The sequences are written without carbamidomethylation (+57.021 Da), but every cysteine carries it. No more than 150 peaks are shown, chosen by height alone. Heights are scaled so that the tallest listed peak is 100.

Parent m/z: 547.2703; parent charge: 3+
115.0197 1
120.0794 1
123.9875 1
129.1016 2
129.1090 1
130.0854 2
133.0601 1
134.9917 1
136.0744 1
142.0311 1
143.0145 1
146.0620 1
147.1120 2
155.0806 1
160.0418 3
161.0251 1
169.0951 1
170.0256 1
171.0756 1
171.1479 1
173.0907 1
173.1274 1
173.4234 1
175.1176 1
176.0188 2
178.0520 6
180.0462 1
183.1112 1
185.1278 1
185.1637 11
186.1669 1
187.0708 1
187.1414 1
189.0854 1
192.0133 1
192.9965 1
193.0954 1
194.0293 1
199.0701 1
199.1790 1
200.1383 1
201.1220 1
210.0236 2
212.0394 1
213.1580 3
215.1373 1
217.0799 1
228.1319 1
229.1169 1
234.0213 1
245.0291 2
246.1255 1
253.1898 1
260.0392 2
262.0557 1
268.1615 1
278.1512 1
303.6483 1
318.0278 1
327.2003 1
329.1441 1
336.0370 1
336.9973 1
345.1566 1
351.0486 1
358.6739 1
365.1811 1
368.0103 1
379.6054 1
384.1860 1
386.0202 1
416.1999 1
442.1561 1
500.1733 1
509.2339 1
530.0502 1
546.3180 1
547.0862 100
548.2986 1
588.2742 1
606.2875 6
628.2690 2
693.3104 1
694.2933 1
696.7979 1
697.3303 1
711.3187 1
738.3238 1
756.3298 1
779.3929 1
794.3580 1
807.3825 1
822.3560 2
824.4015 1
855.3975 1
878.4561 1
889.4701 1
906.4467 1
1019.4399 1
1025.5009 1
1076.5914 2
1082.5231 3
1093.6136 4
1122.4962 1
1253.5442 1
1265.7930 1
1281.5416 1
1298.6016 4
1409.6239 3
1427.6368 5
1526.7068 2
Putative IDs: unknown
Precursor neutral mass: 1638.789 Da

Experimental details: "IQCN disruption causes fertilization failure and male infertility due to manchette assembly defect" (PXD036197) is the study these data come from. The origin of the sample is Mus musculus. Testis lysates immunoprecipitated with calmodulin 1/2/3 antibody cross-linked to Protein A/G magnetic beads; eluents analysed by nanoLC-MS/MS on Q Exactive HF(-X), HCD; MaxQuant LFQ. Sample conditions: strain: C57BL/6J; material: testis; time: 8 weeks of age; extract: calmodulin immunoprecipitation eluate. Protease for the digest: trypsin. Analysis was carried out on Q Exactive HF. Charge deconvolution was applied to those fragments whose charge was readable.